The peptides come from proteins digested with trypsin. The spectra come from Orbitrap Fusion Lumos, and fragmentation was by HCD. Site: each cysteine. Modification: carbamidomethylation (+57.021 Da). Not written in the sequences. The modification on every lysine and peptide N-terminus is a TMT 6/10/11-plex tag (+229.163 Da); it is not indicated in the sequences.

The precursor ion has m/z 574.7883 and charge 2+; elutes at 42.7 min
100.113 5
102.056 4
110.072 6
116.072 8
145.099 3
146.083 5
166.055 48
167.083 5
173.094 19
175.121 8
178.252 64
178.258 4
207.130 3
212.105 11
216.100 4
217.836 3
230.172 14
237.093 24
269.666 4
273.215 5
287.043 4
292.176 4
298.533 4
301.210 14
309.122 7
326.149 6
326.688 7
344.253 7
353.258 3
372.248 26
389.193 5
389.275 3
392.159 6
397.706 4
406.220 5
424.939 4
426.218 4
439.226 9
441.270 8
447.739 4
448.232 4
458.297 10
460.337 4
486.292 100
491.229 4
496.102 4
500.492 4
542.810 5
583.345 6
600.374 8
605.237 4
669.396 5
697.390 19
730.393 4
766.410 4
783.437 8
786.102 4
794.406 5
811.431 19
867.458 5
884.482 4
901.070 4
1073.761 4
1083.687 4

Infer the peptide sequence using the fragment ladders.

Converting the precursor at m/z 574.7883 (2+) to neutral mass gives 1147.562 Da.

Beginning at a proton (1.007), read the b ions from the N-terminus:
b1 301.210: +300.203 = A with the terminal +229.16
b2 372.248: +71.038 = A
b3 486.292: +114.044 = N
b4 583.345: +97.053 = P
b5 697.390: +114.045 = N
b6 811.431: +114.041 = N
From the last b ion to the whole peptide (MH+ - H2O): 319.13 = a stretch that the mass alone does not identify

These singly charged ions give only part of the sequence: AANPNN{319.13}.

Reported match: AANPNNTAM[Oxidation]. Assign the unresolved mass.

TAM[Oxidation] accounts for the 319.13 gap (calc. 319.120).
Calculated mass 1147.549 Da; observed 1147.562 Da.

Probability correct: 0.99
Explained peaks: {"102.056": "y_1-CH4SO", "166.055": "y_1", "173.094": "y_2-CH4SO", "212.105": "NP internal", "216.100": "NT internal", "230.172": "whole tag", "237.093": "y_2", "273.215": "a_1", "301.210": "b_1", "326.149": "NPN internal", "344.253": "a_2", "372.248": "b_2", "458.297": "a_3", "486.292": "b_3", "583.345": "b_4", "669.396": "a_5", "697.390": "b_5", "783.437": "a_6", "794.406": "b_6-NH3", "811.431": "b_6"}